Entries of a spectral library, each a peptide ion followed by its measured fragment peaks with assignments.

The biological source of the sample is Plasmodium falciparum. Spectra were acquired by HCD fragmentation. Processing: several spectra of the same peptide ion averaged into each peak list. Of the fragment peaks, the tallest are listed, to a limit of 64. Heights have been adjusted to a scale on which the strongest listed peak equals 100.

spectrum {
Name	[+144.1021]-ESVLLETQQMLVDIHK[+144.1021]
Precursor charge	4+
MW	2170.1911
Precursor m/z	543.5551
110.072 ... 14 [immonium H]
129.066 ... 6
129.102 ... 7
136.076 ... 31
145.108 ... 10 [whole tag]
156.077 ... 4
167.082 ... 10
184.108 ... 7
185.092 ... 5
185.165 ... 7 [internal VL-CO]
195.077 ... 10
201.124 ... 6
212.103 ... 10 [internal TQ-H2O]
213.087 ... 11
213.160 ... 4 [internal VL]
214.641 ... 30 [y2 2+]
217.137 ... 15 [internal ML-CO]
228.135 ... 7
228.183 ... 5
230.114 ... 14 [internal TQ]
232.112 ... 5 [internal QM-CO]
239.114 ... 5
240.098 ... 11
242.096 ... 5
243.134 ... 7 [internal LE]
245.132 ... 9 [internal ML]
251.151 ... 4 [internal IH]
257.125 ... 5 [internal QQ]
260.107 ... 6 [internal QM]
271.183 ... 19 [y3 2+]
274.153 ... 9 [b1]
291.216 ... 89 [y1]
323.136 ... 6
328.187 ... 9 [internal LVD]
328.697 ... 12 [y4 2+]
341.146 ... 6
356.164 ... 5
358.173 ... 6 [internal TQQ]
361.185 ... 22 [b2]
371.139 ... 11
373.191 ... 6 [internal QML]
378.231 ... 13 [y5 2+]
388.268 ... 8
404.300 ... 7
410.265 ... 5 [y2-H2O]
428.275 ... 68 [y2]
430.244 ... 7
432.259 ... 23 [a3]
434.774 ... 10 [y6 2+]
442.243 ... 13 [b3-H2O]
460.254 ... 88 [b3]
500.293 ... 6 [y7 2+]
541.360 ... 28 [y3]
545.344 ... 13 [a4]
555.320 ... 8
555.813 ... 10 [y8-NH3 2+]
573.339 ... 100 [b4]
619.844 ... 4 [y9-NH3 2+]
656.387 ... 33 [y4]
686.423 ... 27 [b5]
755.456 ... 20 [y5]
815.470 ... 11 [b6]
868.541 ... 12 [y6]
999.581 ... 5 [y7]
}
Conf.: 99%

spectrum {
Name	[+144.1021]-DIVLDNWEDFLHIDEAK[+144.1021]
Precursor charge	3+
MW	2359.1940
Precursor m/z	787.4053
110.071 ... 47 [immonium H]
130.065 ... 13
136.076 ... 24
145.108 ... 14 [whole tag]
159.092 ... 33 [immonium W]
166.061 ... 4
170.060 ... 4
175.119 ... 8
178.134 ... 7
188.150 ... 11
201.124 ... 9 [internal LD-CO]
213.162 ... 8 [internal IV]
215.142 ... 8
223.156 ... 15 [internal LH-CO]
228.182 ... 4
229.119 ... 11 [internal LD]
251.151 ... 18 [internal LH]
260.137 ... 46 [b1]
291.215 ... 59 [y1]
345.224 ... 8 [a2]
362.253 ... 48 [y2]
366.178 ... 6 [internal HID]
372.237 ... 4
404.302 ... 11
428.736 ... 38 [y6 2+]
444.295 ... 19 [a3]
472.289 ... 64 [b3]
485.279 ... 5 [y7 2+]
491.296 ... 41 [y3]
495.222 ... 5 [internal HIDE]
518.344 ... 17
558.813 ... 9 [y8 2+]
563.328 ... 10
585.374 ... 28 [b4]
606.322 ... 100 [y4]
614.289 ... 17
616.324 ... 8 [y9 2+]
700.402 ... 43 [b5]
719.407 ... 75 [y5]
774.389 ... 6
781.404 ... 5 [precursor-H2O 3+]
814.445 ... 32 [b6]
821.409 ... 9 [b12 2+]
830.908 ... 8 [y12 2+]
856.466 ... 62 [y6]
888.424 ... 9 [y13 2+]
935.961 ... 5 [y14-H2O 2+]
944.964 ... 10 [y14 2+]
969.551 ... 14 [y7]
972.527 ... 6
1244.594 ... 19 [b9]
}
Conf.: 99%

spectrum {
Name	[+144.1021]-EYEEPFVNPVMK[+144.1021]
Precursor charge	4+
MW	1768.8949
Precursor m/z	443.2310
102.055 ... 21 [immonium E]
104.053 ... 2 [immonium M]
110.072 ... 4
129.103 ... 3
130.051 ... 7
133.061 ... 2
136.076 ... 11 [immonium Y]
145.108 ... 10 [whole tag]
167.082 ... 3
169.134 ... 10 [internal PV-CO]
179.049 ... 2
187.109 ... 3
197.130 ... 3 [internal PV]
212.104 ... 2 [internal NP]
214.120 ... 7 [internal VN]
217.135 ... 24 [internal PF-CO]
219.150 ... 6 [internal FV-CO]
228.183 ... 3
241.083 ... 5
245.130 ... 22 [internal PF]
246.158 ... 8 [a1]
246.194 ... 3
247.145 ... 3 [internal FV]
268.167 ... 2
274.153 ... 23 [b1]
289.213 ... 2
291.216 ... 55 [y1]
294.146 ... 2
301.201 ... 4
309.694 ... 3 [y4 2+]
311.173 ... 3 [internal VNP]
344.199 ... 7 [internal PFV]
349.689 ... 3
361.189 ... 3 [internal FVN]
396.683 ... 2
404.301 ... 4
405.260 ... 3
409.223 ... 3 [a2]
413.221 ... 3
420.254 ... 4
422.258 ... 100 [y2]
424.256 ... 5
430.247 ... 2
437.218 ... 19 [b2]
438.286 ... 2
458.242 ... 18 [internal PFVN]
473.287 ... 2
509.324 ... 2
521.328 ... 6 [y3]
538.267 ... 10 [a3]
544.326 ... 2
548.250 ... 2 [b3-H2O]
555.295 ... 2 [internal PFVNP]
566.261 ... 36 [b3]
618.380 ... 16 [y4]
667.310 ... 3 [a4]
677.295 ... 3 [b4-H2O]
693.301 ... 2
695.305 ... 43 [b4]
732.424 ... 4 [y5]
792.358 ... 6 [b5]
911.433 ... 4 [a6]
921.416 ... 4 [b6-H2O]
939.427 ... 13 [b6]
}
Conf.: 99%

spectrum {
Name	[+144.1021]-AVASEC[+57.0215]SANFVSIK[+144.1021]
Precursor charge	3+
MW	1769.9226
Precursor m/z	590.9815
102.055 ... 9 [immonium E]
110.072 ... 14
129.103 ... 8
130.051 ... 3
130.087 ... 4
131.082 ... 3 [internal AS-CO]
133.044 ... 10 [immonium C(cam)]
136.077 ... 9
145.109 ... 18 [whole tag]
147.114 ... 7
157.062 ... 3
159.077 ... 5 [internal AS]
159.092 ... 4
173.130 ... 5
175.120 ... 3
186.089 ... 4 [internal AN]
188.152 ... 3 [a1]
199.073 ... 6
216.147 ... 9 [b1]
217.098 ... 3
219.151 ... 5
228.184 ... 4
234.125 ... 10 [internal NF-CO]
246.195 ... 3
258.195 ... 3
262.120 ... 8 [internal NF]
273.121 ... 3 [internal SAN]
278.155 ... 4
287.222 ... 4 [a2]
288.137 ... 3
289.213 ... 3
291.217 ... 100 [y1]
292.664 ... 11
301.669 ... 5
315.217 ... 15 [b2]
316.168 ... 5
336.180 ... 6
362.255 ... 4
370.691 ... 14
379.697 ... 7
386.255 ... 31 [b3]
404.302 ... 27 [y2]
418.209 ... 11
451.714 ... 3
455.277 ... 17 [b4-H2O]
473.288 ... 16 [b4]
489.332 ... 3
491.335 ... 71 [y3]
530.310 ... 3
531.294 ... 10
566.277 ... 5
584.321 ... 10 [b5-H2O]
602.331 ... 20 [b5]
671.353 ... 11
737.474 ... 6 [y5]
740.375 ... 4
758.386 ... 3
762.362 ... 8 [b6]
831.385 ... 8 [b7-H2O]
849.396 ... 5 [b7]
851.518 ... 4 [y6]
902.422 ... 5 [b8-H2O]
920.431 ... 4 [b8]
1034.477 ... 6 [b9]
}
Conf.: 99%

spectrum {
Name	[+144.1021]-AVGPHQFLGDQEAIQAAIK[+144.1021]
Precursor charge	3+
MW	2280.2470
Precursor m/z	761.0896
110.071 ... 18 [immonium H]
129.066 ... 7
136.075 ... 18
145.108 ... 11 [whole tag]
155.081 ... 5 [internal GP]
175.118 ... 4
182.092 ... 6
201.087 ... 6 [internal EA]
235.119 ... 7 [internal PH]
242.149 ... 6 [internal IQ]
246.193 ... 6
254.113 ... 5
289.210 ... 5
289.680 ... 10
291.214 ... 90 [y1]
294.108 ... 4
303.677 ... 12 [b5 2+]
312.191 ... 16
329.145 ... 5 [internal QEA]
353.710 ... 4
367.706 ... 60 [b6 2+]
372.236 ... 16 [b3]
402.295 ... 5
404.299 ... 66 [y2]
417.251 ... 5
418.730 ... 5
427.244 ... 11
441.241 ... 27 [b7 2+]
473.332 ... 5
475.336 ... 71 [y3]
497.783 ... 13 [b8 2+]
526.295 ... 7 [b9 2+]
544.368 ... 8
546.373 ... 100 [y4]
575.297 ... 8 [b10-NH3 2+]
578.352 ... 25 [a5]
583.310 ... 7
583.807 ... 63 [b10 2+]
592.320 ... 27
606.348 ... 54 [b5]
623.376 ... 13
633.839 ... 6
638.831 ... 4 [b11-H2O 2+]
639.325 ... 4 [b11-NH3 2+]
647.836 ... 35 [b11 2+]
656.420 ... 18
657.405 ... 53 [y5-NH3]
662.326 ... 30
674.432 ... 47 [y5]
675.358 ... 4
703.351 ... 6 [b12-H2O 2+]
703.850 ... 7 [b12-NH3 2+]
712.357 ... 33 [b12 2+]
734.406 ... 26 [b6]
738.870 ... 4 [b13-H2O 2+]
739.364 ... 5 [b13-NH3 2+]
747.875 ... 27 [b13 2+]
787.515 ... 26 [y6]
804.424 ... 5 [b14 2+]
858.552 ... 15 [y7]
881.475 ... 13 [b7]
987.598 ... 5 [y8]
994.558 ... 12 [b8]
1166.607 ... 6 [b10]
}
Conf.: 99%